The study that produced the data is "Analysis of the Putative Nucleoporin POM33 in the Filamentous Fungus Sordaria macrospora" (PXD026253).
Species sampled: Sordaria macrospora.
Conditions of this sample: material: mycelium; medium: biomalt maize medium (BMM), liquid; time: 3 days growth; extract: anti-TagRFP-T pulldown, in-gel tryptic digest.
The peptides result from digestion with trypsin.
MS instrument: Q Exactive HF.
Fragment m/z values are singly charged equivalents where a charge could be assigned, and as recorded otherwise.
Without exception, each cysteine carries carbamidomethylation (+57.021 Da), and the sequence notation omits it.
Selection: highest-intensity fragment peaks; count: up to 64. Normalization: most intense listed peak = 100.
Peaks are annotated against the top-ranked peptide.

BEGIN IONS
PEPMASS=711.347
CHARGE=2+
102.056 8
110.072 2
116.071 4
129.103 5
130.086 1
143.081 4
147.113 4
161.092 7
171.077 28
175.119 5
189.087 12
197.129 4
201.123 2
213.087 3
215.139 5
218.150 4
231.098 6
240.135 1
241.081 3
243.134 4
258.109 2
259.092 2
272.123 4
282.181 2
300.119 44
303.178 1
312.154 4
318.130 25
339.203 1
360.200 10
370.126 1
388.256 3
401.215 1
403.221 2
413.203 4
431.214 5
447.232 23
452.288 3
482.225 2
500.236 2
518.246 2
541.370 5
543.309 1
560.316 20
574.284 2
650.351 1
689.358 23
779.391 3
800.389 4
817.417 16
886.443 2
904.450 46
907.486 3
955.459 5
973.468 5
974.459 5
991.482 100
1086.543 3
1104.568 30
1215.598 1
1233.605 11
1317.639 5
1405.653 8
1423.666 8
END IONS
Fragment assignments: y10 (991.48), y9 (904.45), b3-H2O (300.12), y11 (1104.57), b2-H2O (171.08), b3 (318.13), y7 (689.36), y5 (447.23), y6 (560.32), y8 (817.42), b2 (189.09), y12 (1233.61), y4 (360.20), immonium E (102.06), a2 (161.09), TE internal (231.10), y1 (175.12), EL-CO internal (215.14), y13-NH3 (1317.64), b4 (431.21), y10-NH3 (974.46), y10-H2O (973.47), b4-H2O (413.20), EL internal (243.13), y8-NH3 (800.39), TE-H2O internal (213.09), LS internal (201.12), b5 (518.25), a4 (403.22), y9-H2O (886.44), b5-H2O (500.24), QE internal (258.11), y12-H2O (1215.60), y3 (303.18)
Ranking:
#1 STELSSQELSGGAR (99%)
Molecular formula: C56H96N18O25; From protein: Vacuolar protein sorting-associated protein 1 (SMACR_04485, A0A8S8ZX08); Position in protein: 377-390; Taxon: Sordaria macrospora; Order taken from the database: S1-T2, G12-A13